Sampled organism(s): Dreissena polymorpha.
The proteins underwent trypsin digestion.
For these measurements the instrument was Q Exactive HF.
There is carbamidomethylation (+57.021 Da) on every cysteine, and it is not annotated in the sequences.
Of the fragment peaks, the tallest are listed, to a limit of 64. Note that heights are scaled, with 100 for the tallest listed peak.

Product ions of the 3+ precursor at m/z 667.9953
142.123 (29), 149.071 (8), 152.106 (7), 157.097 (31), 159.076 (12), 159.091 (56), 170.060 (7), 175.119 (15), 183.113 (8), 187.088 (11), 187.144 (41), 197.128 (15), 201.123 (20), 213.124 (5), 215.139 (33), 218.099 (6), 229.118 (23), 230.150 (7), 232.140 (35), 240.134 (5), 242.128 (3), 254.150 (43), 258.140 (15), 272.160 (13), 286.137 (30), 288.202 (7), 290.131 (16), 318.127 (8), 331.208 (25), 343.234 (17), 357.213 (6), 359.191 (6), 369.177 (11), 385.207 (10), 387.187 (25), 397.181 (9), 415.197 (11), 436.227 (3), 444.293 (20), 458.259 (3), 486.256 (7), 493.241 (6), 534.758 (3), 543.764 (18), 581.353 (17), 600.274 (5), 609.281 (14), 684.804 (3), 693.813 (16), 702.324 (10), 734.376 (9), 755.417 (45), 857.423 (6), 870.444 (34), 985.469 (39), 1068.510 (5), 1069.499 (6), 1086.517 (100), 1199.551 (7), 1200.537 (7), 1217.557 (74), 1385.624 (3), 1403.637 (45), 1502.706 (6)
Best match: ITGVEVWMTDDSSHLVGR (secure)
Modified residues: none | Formula: C86H136N24O29S | Precursor mass error: +0.7 ppm | Matched intensity: 80% | Bonds covered: 14 of 17 | Protein: Jacalin-type lectin domain-containing protein (DPMN_032081, A0A9D4M163)
Ions assigned: 1086.517 (y10), 1217.557 (y11), 159.091 (immonium W), 1403.637 (y12), 755.417 (y7), 254.150 (b3-H2O), 187.144 (a2), 985.469 (y9), 232.140 (y2), 870.444 (y8), 215.139 (b2), 157.097 (int GV), 331.208 (y3), 387.187 (int TGVE), 229.118 (int VE), 444.293 (y4), 201.123 (int VE-CO), 543.764 (y10^2+), 581.353 (y5), 290.131 (int WM-CO), 693.813 (y12-NH3^2+), 197.128 (b2-H2O), 175.119 (y1), 609.281 (y11^2+), 272.160 (b3), 159.076 (int TG), 415.197 (int EVW), 702.324 (y12^2+), 385.207 (int GVEV), 318.127 (int WM), 1199.551 (y11-H2O), 1200.537 (y11-NH3), 1069.499 (y10-NH3), 493.241 (y9^2+), 1502.706 (y13), 600.274 (y11-H2O^2+), 1068.510 (y10-H2O), 1385.624 (y12-H2O), 534.758 (y10-H2O^2+)